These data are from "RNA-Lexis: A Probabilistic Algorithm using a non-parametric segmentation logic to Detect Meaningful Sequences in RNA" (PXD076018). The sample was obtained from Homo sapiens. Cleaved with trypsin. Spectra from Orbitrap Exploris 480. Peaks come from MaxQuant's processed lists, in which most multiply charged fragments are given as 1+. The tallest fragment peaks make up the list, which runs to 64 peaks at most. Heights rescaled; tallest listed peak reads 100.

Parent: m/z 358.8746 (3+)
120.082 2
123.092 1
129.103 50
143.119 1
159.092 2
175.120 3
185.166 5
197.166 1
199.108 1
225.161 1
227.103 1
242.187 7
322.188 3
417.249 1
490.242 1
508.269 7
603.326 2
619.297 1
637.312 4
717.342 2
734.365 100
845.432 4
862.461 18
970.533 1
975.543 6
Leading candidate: VLKPEWFR, probability 0.99
Mods: none; Mass error: -0.2 ppm; Intensity explained: 73%; Taxon: Homo sapiens; Measured neutral mass: 1073.602 Da; Order not shown by the fragments: none
Assignments: 120.082 (immonium F); 159.092 (immonium W); 175.120 (y(1)); 185.166 (a(2)); 199.108 (int PE-CO); 227.103 (int PE); 242.187 (int LK); 322.188 (y(2)); 508.269 (y(3)); 619.297 (y(4)-H2O); 637.312 (y(4)); 717.342 (y(5)-NH3); 734.365 (y(5)); 845.432 (y(6)-NH3); 862.461 (y(6)); 975.543 (y(7))